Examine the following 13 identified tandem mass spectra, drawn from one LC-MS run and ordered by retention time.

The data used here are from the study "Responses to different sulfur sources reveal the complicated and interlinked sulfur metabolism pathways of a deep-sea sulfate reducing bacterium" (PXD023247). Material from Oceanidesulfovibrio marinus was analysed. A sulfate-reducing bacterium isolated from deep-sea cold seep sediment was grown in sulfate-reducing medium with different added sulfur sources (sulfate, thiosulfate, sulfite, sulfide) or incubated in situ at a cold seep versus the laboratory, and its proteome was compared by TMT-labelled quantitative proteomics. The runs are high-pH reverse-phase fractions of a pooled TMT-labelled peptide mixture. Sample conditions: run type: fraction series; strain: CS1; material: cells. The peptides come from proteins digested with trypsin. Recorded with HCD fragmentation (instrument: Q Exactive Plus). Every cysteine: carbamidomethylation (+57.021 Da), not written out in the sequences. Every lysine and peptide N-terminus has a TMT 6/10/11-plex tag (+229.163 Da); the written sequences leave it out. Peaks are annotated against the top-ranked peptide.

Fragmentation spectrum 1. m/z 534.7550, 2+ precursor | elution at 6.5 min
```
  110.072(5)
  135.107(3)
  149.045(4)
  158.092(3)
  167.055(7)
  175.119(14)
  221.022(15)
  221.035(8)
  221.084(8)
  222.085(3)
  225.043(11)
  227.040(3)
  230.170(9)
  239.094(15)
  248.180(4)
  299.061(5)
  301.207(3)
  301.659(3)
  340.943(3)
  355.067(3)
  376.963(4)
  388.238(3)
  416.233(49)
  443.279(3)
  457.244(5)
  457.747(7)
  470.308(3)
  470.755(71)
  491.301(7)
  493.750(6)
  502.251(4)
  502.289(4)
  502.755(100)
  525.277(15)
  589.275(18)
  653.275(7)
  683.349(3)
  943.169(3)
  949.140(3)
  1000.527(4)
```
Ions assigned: parent-CH4SO(2+) 502.755, b2 416.233, y5-CH4SO 589.275, y1 175.119, cleaved tag 230.170, y5 653.275, y1-NH3 158.092, a2 388.238, b1 301.207
Ranking:
#1 ADPSM[Oxidation]M[Oxidation]R, 95%
Residues whose order the peaks leave open: P3-M6

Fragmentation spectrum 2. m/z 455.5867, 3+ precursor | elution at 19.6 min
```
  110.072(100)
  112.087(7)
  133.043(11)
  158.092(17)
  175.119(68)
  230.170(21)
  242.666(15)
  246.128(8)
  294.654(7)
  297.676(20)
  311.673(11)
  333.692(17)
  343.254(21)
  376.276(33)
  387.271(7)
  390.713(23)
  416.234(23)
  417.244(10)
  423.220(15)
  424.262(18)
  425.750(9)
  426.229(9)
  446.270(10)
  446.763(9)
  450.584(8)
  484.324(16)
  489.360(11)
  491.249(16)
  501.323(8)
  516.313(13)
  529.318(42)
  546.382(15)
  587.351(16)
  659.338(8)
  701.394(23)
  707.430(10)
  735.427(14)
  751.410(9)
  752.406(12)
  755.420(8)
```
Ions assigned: y1 376.276, cleaved tag 230.170, b3 491.249, y3 546.382, imm(C(cam)) 133.043, y2 489.360, b5 659.338
Ranking:
#1 M[Oxidation]GGPACGIK, 90%
Residues whose order the peaks leave open: M1-G3, P4-A5
Further peaks fit a co-eluting peptide: DAIHNAVLER (3+, m/z 456.26): y1 175.119, b2 416.234, y3 417.244, y4 516.313, b3 529.318, y5 587.351, y6 701.394

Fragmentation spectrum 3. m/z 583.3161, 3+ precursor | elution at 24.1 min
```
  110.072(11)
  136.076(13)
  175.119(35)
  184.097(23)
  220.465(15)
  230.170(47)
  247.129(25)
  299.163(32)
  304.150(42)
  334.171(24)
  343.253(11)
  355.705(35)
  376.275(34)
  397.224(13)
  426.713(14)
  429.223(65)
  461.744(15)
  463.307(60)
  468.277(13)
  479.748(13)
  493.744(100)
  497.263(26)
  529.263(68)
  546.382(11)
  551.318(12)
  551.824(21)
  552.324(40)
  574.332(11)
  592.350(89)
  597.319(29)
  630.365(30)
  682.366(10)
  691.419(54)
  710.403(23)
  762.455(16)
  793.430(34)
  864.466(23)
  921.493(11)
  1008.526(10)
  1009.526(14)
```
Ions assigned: b6(2+) 493.744, y3 592.350, b7(2+) 529.263, b5(2+) 429.223, y2 463.307, y4 691.419, cleaved tag 230.170, b4(2+) 355.705, y1 376.275, b3(2+) 299.163, b3 597.319, b4 710.403, y5 762.455, b2 468.277, imm(H) 110.072
Ranking:
#1 THELM[Oxidation]EAVESK, 99%
Residues whose order the peaks leave open: T1-H2

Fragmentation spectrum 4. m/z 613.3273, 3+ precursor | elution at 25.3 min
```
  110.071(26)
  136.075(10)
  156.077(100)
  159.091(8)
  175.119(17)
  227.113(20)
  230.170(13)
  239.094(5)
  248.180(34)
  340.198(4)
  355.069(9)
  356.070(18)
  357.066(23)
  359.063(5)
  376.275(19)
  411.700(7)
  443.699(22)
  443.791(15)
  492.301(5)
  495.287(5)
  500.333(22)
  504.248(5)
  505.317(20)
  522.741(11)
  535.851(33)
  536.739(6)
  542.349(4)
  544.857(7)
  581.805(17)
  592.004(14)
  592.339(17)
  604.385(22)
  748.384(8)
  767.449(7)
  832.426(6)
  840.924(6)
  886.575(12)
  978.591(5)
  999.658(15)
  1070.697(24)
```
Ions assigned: y1 175.119, cleaved tag 230.170, imm(Y) 136.075, b10(2+) 748.384, b12(2+) 832.426, y8(2+) 504.248, b2 492.301
Ranking:
#1 VYIPEREESYPAR, 90%
Species: Oceanidesulfovibrio marinus
Residues whose order the peaks leave open: V1-Y2, I3-E5, R6-Y10, P11-A12

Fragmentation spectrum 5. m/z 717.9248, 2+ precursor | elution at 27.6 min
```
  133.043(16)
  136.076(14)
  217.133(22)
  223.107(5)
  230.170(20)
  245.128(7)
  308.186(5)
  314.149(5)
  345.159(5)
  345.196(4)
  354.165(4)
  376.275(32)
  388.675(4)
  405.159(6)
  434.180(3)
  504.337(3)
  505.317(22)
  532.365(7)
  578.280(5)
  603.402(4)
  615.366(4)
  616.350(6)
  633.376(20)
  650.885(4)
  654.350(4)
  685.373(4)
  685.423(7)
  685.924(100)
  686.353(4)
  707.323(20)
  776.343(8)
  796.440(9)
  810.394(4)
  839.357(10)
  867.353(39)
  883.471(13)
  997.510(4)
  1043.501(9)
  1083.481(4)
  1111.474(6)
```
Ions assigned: parent-CH4SO(2+) 685.924, y1 376.275, cleaved tag 230.170, y3 603.402, b1 345.196, y2 504.337
Ranking:
#1 DM[Oxidation]LQVVQK, 90%
Residues whose order the peaks leave open: M2-V5
Further peaks fit a co-eluting peptide: SCTECPFCSYQEK (3+, m/z 718.66): y2 505.317, b3 578.280, y3 633.376, b4 707.323, y4 796.440, b5 867.353, y5 883.471, y6 1043.501, b7 1111.474

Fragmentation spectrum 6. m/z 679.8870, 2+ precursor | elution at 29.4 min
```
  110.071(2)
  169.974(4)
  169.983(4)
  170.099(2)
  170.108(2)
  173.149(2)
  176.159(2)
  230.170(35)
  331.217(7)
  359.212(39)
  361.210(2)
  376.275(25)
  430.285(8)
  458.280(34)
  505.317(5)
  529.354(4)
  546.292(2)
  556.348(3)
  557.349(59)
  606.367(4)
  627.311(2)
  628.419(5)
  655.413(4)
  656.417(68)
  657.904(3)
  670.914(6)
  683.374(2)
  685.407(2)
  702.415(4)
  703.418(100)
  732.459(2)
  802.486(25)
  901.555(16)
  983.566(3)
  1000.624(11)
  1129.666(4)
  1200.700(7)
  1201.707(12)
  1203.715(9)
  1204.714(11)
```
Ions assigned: cleaved tag 230.170, y1 376.275, y3-NH3 529.354, y4 732.459, b1 361.210, imm(H) 110.071, b3 627.311
Ranking:
#1 MHEWGLK, 90%
Species: Oceanidesulfovibrio marinus
Residues whose order the peaks leave open: H2-E3, W4-L6
Further peaks fit a co-eluting peptide: EVVVPTEK (2+, m/z 679.92): b2 458.280, y2 505.317, b3 557.349, y3 606.367, b4 656.417, y4 703.418, y5 802.486, y6 901.555, b7 983.566, y7 1000.624

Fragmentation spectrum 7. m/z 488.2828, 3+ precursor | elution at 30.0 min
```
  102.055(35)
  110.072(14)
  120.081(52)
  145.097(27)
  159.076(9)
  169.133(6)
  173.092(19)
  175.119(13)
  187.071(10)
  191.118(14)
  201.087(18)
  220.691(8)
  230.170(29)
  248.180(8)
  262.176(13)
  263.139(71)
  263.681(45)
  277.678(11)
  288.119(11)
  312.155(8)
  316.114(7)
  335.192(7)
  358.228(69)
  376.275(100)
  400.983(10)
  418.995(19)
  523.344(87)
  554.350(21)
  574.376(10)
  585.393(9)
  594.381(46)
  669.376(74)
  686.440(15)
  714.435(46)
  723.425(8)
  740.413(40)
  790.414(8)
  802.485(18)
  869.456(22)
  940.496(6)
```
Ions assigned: y1 376.275, y2 523.344, b4 669.376, b1 358.228, imm(F) 120.081, y3 594.381, b5 740.413, imm(E) 102.055, cleaved tag 230.170, b6 869.456, b3 554.350, int AE-CO 173.092, int AE 201.087, y2(2+) 262.176, int DA 187.071, int DA-CO 159.076, int PVD 312.155, y4 723.425, int DAE 316.114, b7 940.496
Ranking:
#1 QPVDAEAFK, 99%
Species: Oceanidesulfovibrio marinus
Residues whose order the peaks leave open: P2-V3

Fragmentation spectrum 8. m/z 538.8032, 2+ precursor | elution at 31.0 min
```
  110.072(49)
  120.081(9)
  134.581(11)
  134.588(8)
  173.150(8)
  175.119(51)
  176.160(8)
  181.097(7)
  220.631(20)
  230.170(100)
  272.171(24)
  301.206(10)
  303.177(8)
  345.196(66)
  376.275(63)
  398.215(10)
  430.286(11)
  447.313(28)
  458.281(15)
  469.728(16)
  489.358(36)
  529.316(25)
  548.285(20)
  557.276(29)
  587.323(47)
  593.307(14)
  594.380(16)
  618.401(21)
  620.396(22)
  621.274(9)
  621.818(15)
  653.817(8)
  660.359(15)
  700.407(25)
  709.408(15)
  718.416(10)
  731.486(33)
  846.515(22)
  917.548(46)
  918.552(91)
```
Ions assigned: cleaved tag 230.170, y1 175.119, b3 529.316, y4 548.285, b4 660.359, b1 301.206
Ranking:
#1 ALDMIER, 90%
Species: Oceanidesulfovibrio marinus
Residues whose order the peaks leave open: L2-D3, I5-E6

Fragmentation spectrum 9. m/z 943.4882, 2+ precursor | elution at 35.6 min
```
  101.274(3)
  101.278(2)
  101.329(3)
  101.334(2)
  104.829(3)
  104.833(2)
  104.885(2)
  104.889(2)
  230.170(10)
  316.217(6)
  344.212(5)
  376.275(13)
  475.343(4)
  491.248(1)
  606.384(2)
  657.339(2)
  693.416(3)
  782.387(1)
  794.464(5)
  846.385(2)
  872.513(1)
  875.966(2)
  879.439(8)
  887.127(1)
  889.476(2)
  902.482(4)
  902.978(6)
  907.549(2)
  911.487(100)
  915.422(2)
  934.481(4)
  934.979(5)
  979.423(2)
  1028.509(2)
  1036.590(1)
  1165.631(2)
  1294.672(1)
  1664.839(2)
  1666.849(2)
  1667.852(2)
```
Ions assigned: parent-CH4SO(2+) 911.487, y1 376.275, cleaved tag 230.170, a1 316.217, parent-NH3(2+) 934.979, b1 344.212, y5 794.464, y2 475.343, parent-H2O(2+) 934.481, y4 693.416, y6 907.549, y3 606.384, y8 1165.631, b6-CH4SO 915.422, b6 979.423, b4-CH4SO 657.339, b7-CH4SO 1028.509, b2 491.248, y9 1294.672, y7 1036.590
Ranking:
#1 NM[Oxidation]TEEEITSMVK, 99%
Species: Oceanidesulfovibrio marinus
Residues whose order the peaks leave open: none

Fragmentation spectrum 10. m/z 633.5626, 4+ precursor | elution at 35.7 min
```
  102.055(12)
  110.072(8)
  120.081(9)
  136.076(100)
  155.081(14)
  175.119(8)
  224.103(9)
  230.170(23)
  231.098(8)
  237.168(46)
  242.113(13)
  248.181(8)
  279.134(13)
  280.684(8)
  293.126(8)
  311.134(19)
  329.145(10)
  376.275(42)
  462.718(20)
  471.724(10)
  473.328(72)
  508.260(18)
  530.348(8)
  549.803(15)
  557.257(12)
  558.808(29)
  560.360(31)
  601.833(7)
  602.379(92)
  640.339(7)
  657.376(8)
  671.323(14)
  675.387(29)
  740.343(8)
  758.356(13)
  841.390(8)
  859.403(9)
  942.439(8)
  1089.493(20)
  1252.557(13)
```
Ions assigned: imm(Y) 136.076, y2 473.328, y2(2+) 237.168, y1 376.275, y3 560.360, y4 675.387, y9(2+) 558.808, cleaved tag 230.170, b7 1089.493, b2 508.260, y9-H2O(2+) 549.803, b3 671.323, int PG 155.081, int PGS 242.113, b4 758.356, b8 1252.557, int PGSSID 557.257, imm(E) 102.055, int PGSS 329.145, int PGS-H2O 224.103, b5 859.403, b6-H2O 942.439, b5-H2O 841.390, b4-H2O 740.343, y3(2+) 280.684, y4-H2O 657.376, int TE 231.098, y10(2+) 640.339
Ranking:
#1 YDYSTTEYYPGSSIDSPK, 99%
Species: Oceanidesulfovibrio marinus
Residues whose order the peaks leave open: Y1-D2, T6-E7, P10-I14

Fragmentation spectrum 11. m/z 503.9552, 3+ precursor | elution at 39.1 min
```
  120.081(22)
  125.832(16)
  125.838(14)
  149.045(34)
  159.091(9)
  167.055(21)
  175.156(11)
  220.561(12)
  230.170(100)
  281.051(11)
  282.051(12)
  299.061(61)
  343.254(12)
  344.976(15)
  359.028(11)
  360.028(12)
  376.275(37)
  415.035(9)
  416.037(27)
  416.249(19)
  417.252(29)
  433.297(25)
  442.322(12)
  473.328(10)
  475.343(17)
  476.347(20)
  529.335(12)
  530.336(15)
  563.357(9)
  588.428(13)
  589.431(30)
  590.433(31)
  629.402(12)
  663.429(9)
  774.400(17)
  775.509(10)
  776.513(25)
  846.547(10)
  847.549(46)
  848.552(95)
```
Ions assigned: cleaved tag 230.170, y1 376.275, y2 433.297, imm(F) 120.081, b5 774.400, b2 442.322, b1 343.254
Ranking:
#1 LVCGDVGFGK, 90%
Species: Oceanidesulfovibrio marinus
Residues whose order the peaks leave open: C3-D5, V6-F8

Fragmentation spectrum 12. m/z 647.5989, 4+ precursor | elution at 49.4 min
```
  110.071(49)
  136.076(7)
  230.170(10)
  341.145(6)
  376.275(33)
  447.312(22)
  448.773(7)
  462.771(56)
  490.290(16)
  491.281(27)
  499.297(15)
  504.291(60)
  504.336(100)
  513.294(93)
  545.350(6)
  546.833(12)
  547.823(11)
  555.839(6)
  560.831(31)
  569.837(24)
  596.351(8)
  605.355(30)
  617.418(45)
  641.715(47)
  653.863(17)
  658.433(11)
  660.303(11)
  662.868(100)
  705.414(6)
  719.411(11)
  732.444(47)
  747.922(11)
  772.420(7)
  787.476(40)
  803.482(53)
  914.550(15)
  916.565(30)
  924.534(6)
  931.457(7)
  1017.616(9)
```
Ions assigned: imm(H) 110.071, y1 376.275, y6 914.550, b4 660.303, cleaved tag 230.170, y11(2+) 772.420, y6-H2O(2+) 448.773, b7 931.457, imm(Y) 136.076
Ranking:
#1 AEDDLSAIYSEIHPVDLNK, 90%
Species: Oceanidesulfovibrio marinus
Residues whose order the peaks leave open: A1-D4, L5-A7, Y9-H13, P14-N18
Further peaks fit a co-eluting peptide: TTLLEHTLADLGAK (3+, m/z 647.72): y2 447.312, y3 504.336, b3 545.350, y4 617.418, b4 658.433, y5 732.444, b5 787.476, y6 803.482, y7 916.565, b6 924.534, y8 1017.616

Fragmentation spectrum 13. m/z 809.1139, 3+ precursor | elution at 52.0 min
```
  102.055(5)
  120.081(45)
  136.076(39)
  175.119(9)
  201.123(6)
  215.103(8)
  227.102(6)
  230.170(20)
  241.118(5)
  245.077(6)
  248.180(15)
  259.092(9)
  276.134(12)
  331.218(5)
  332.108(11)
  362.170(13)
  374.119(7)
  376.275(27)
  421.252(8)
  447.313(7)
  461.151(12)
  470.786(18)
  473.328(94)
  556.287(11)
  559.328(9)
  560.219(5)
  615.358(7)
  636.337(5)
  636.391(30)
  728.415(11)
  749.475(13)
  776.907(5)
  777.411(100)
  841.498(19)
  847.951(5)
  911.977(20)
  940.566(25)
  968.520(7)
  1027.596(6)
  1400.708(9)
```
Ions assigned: y2 473.328, imm(Y) 136.076, y3 636.391, y1 376.275, b7 940.566, cleaved tag 230.170, b6 841.498, y4 749.475, int SDEE 461.151, b5 728.415, int SDE 332.108, b11 1400.708, int EE 259.092, int DEE 374.119, int DE 245.077, b8 1027.596, imm(E) 102.055
Ranking:
#1 ALQGEIVSDEEYLLYPK, 99%
Residues whose order the peaks leave open: A1-E5, D9-E11, Y12-L13